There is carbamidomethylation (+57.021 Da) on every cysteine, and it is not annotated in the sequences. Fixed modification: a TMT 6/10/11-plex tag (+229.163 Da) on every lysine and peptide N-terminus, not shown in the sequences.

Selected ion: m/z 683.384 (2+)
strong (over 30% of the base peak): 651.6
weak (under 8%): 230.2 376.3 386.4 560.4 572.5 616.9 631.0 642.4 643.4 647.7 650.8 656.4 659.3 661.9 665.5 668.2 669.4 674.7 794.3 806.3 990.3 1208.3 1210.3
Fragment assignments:
| m/z | ion |
|---|---|
| 376.3 | y1 +K |
| 560.4 | y3 +PS |
| 659.3 | b4 |
Top hit: GVWSM[Oxidation]PSK (probable)
Modifications: oxidation on M5 | Intensity explained: 5% | Backbone bonds with an ion: 3 of 7 | Taxon: Homo sapiens

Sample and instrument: Material from Homo sapiens was analysed. Experimental condition: run type: fraction series; material: hiPSC-derived pancreatic endocrine cells and adult pancreatic islets (mixed in TMT pool); extract: basic pH reversed-phase peptide fraction. The proteins underwent trypsin digestion. These are CID spectra acquired on Orbitrap Fusion. Fragment tolerance: 0.5 m/z.